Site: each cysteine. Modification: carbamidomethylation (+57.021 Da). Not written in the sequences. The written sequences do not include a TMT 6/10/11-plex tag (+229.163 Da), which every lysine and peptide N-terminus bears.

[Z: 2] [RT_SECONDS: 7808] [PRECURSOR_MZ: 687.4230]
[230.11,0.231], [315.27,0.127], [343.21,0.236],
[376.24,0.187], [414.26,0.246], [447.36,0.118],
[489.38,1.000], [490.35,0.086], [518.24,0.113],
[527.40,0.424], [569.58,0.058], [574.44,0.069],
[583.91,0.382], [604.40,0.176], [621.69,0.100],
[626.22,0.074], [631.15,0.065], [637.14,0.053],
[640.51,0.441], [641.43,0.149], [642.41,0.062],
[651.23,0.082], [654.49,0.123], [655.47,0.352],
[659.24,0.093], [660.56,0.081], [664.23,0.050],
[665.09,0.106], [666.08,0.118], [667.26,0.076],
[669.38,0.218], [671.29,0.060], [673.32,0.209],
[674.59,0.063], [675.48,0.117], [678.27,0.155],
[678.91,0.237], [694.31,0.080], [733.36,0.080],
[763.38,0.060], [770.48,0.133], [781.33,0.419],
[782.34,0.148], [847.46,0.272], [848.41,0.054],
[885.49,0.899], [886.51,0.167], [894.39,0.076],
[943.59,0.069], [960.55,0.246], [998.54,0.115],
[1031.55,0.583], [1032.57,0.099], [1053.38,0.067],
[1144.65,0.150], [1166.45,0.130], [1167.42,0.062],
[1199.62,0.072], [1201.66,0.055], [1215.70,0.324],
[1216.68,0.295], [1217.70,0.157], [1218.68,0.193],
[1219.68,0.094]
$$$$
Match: IALNEDLK
Confidence: weak, 50%
Other contenders: LALNEDLK (weak, 50%)
Neutral mass: 1372.831 Da
Ion assignments (best match): y1+ (376.24), y2+ (489.38), y3+ (604.40), y4+ (733.36), y5+ (847.46), y6+ (960.55), y7+ (1031.55), b1+ (343.21), b2+ (414.26), b3+ (527.40), b4+ (641.43), b5+ (770.48), b6+ (885.49), b7+ (998.54), y6-NH3+ (943.59), a1+ (315.27), prec-H2O++ (678.27), y2+ 13C (490.35), b4+ 13C (642.41), y5+ 13C (848.41), b6+ 13C (886.51), y7+ 13C (1032.57)

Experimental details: Sample: Mus musculus. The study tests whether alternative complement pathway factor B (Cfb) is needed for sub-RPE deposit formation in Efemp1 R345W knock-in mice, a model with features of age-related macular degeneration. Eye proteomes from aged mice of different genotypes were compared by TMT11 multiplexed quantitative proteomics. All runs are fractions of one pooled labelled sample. Digestion was done with trypsin. Fragmentation by CID; spectra measured on Orbitrap Fusion Lumos. Fragments were measured at unit resolution, so match them within 0.5 m/z.